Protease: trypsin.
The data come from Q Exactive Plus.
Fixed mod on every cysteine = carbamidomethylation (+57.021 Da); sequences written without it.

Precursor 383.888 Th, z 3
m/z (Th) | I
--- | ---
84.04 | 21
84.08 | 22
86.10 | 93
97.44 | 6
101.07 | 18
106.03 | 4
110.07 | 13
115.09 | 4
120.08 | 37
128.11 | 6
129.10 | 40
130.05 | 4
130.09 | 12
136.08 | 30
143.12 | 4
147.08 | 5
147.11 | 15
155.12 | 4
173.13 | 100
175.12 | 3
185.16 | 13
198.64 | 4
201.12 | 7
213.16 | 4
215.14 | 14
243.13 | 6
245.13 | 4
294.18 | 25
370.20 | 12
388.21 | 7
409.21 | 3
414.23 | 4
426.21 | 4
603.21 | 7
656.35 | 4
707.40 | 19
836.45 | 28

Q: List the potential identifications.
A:
* TVIEGLKDFK (almost certain)

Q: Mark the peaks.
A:
a2: 173.13
imm. L/I: 86.10
y1-H2O: 129.10
imm. F: 120.08
y7: 836.45
y2: 294.18
imm. K-NH3: 84.08
imm. E-H2O: 84.04
y6: 707.40
y1: 147.11
IE-CO internal: 215.14
VI-CO internal: 185.16
y1-NH3: 130.09
b2: 201.12
IE internal: 243.13
GLKD internal: 414.23
VI internal: 213.16
y3: 409.21

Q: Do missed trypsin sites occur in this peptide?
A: 1 missed, following K7.

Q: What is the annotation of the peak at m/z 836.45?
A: m/z 836.45 is due to y7, that is, the last 7 residues (EGLKDFK), charge 1+.

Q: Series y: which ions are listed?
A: y1, y2, y3, y6 and y7.